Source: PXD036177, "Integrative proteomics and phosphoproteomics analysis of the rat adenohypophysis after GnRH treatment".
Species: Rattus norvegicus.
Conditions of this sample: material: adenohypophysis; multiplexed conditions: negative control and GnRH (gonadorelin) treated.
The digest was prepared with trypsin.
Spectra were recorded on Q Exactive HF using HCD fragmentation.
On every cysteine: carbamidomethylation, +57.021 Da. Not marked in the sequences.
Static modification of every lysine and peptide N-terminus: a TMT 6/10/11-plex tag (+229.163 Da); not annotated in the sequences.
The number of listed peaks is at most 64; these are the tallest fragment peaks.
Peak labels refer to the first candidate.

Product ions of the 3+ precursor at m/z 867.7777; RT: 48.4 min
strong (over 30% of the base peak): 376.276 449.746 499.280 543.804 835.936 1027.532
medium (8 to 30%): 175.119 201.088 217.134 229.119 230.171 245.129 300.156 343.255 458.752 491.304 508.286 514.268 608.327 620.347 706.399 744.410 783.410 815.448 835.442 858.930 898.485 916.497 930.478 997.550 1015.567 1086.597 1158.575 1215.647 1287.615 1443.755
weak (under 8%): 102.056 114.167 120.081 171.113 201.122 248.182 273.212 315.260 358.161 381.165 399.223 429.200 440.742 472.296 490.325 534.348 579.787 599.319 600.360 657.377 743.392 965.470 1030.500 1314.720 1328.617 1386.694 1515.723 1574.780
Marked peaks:
376.276: y1 +K
491.304: y2 +D
620.347: y3 +E
783.410: y4 +Y
930.478: y5 +F
1027.532: y6 +P
514.268: y6++
1158.575: y7 +M
579.787: y7++
1287.615: y8 +E
1386.694: y9 +V
1515.723: y10 +E
343.255: b1 +L
472.296: b2 +E
600.360: b4 +GA
657.377: b5 +G
744.410: b6 +S
815.448: b7 +A
916.497: b8 +T
1015.567: b9 +V
1086.597: b10 +A
1215.647: b11 +E
1314.720: b12 +V
1443.755: b13 +E
1574.780: b14 +M
898.485: b8-H2O
997.550: b9-H2O
315.260: a1
171.113: VA internal
201.088: AE internal
201.122: TV internal
217.134: PF-CO internal
229.119: EV internal
245.129: PF internal
300.156: VAE internal
358.161: EVE internal
399.223: VAEV internal
429.200: AEVE internal
102.056: immonium E
120.081: immonium F
230.171: tag ion
Possible peptides:
* LEGAGSATVAEVEMPFYEDK: secure
Chemical formula: C110[13C]8H183N23[15N]2O38S | Cleavages seen: 18 of 19 | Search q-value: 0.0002 | Measured neutral mass: 2600.311 Da | Order not fixed by the main ion series: G3-A4